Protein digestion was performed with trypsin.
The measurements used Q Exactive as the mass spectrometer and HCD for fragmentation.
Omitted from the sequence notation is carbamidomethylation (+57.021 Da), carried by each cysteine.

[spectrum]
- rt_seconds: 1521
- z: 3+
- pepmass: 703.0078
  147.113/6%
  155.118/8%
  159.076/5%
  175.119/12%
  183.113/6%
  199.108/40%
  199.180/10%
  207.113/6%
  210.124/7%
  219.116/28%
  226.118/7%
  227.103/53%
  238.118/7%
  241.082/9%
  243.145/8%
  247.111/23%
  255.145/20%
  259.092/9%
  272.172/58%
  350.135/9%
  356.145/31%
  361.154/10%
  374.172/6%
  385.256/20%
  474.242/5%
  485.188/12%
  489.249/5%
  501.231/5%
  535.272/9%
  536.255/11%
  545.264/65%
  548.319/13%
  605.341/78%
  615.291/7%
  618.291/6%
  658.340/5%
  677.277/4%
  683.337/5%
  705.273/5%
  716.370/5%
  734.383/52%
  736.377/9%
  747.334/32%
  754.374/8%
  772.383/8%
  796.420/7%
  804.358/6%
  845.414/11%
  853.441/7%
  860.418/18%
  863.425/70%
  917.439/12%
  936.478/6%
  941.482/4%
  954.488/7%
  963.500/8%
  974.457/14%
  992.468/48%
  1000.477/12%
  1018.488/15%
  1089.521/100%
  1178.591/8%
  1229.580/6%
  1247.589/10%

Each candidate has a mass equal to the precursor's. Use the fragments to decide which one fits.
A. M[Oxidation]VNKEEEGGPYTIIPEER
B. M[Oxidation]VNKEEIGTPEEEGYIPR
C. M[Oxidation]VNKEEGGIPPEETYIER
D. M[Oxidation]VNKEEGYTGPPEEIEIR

M[Oxidation]VNKEEIGTPEEEGYIPR, choice B. How many b and y ions does each candidate match? 7 for A, 20 for B, 10 for C and 8 for D.

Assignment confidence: confident
Labelled peaks:
159.076: internal-GT
175.119: y_1
183.113: b_2-CH4SO
199.108: internal-TP
219.116: a_2
227.103: internal-PE
241.082: internal-EE-H2O
243.145: internal-NK
247.111: b_2
255.145: y_2-NH3
259.092: internal-EE
272.172: y_2
350.135: internal-EGY
356.145: internal-PEE
361.154: b_3
374.172: b_6²⁺
385.256: y_3
485.188: internal-PEEE
489.249: b_4
501.231: b_9-NH3²⁺
536.255: y_9-H2O²⁺
545.264: y_9²⁺
548.319: y_4
605.341: y_5
615.291: y_11-H2O²⁺
618.291: b_5
683.337: b_6-CH4SO
705.273: internal-PEEEGY
716.370: y_6-H2O
734.383: y_6
747.334: b_6
796.420: b_7-CH4SO
845.414: y_7-H2O
853.441: b_8-CH4SO
860.418: b_7
863.425: y_7
917.439: b_8
954.488: b_9-CH4SO
974.457: y_8-H2O
992.468: y_8
1000.477: b_9-H2O
1018.488: b_9
1089.521: y_9
1229.580: y_11-H2O
1247.589: y_11